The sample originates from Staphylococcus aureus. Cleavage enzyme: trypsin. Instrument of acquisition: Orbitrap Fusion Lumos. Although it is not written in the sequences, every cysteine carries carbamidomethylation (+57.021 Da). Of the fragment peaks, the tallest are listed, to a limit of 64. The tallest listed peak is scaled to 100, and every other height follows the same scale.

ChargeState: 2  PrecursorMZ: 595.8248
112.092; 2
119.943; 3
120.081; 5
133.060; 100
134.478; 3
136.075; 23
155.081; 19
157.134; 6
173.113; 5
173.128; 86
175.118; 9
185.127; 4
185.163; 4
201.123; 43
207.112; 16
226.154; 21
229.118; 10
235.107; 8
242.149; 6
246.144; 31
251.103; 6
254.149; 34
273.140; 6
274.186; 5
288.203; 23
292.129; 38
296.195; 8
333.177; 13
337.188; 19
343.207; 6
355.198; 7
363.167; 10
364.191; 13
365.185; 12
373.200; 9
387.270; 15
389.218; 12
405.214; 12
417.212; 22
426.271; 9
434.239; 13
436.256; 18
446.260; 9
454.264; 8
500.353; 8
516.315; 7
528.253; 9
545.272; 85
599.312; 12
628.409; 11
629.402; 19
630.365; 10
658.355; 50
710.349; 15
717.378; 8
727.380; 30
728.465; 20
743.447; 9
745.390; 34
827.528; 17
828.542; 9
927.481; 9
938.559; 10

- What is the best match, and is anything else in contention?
  SLPGVYQISLN
Confidence in the match: very strong
Other possibilities: none in contention

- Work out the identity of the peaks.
  133.060: y1 +N, 246.144: y2 +L, 333.177: y3 +S, 446.260: y4 +I, 201.123: b2 +SL, 355.198: b4 +PG, 454.264: b5 +V, 745.390: b7 +YQ, 229.118: y2-NH3, 337.188: b4-H2O, 436.256: b5-H2O, 599.312: b6-H2O, 727.380: b7-H2O, 927.481: b9-H2O, 173.128: a2, 426.271: a5, 155.081: internal-PG, 242.149: internal-QI, 254.149: internal-PGV, 292.129: internal-YQ, 405.214: internal-YQI, 417.212: internal-PGVY, 545.272: internal-PGVYQ, 658.355: internal-PGVYQI, 136.075: Y immonium

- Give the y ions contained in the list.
  y1, y2, y3 and y4.

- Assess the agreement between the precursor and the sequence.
  Referenced to the computed m/z of 595.8244, the error is +0.6 ppm.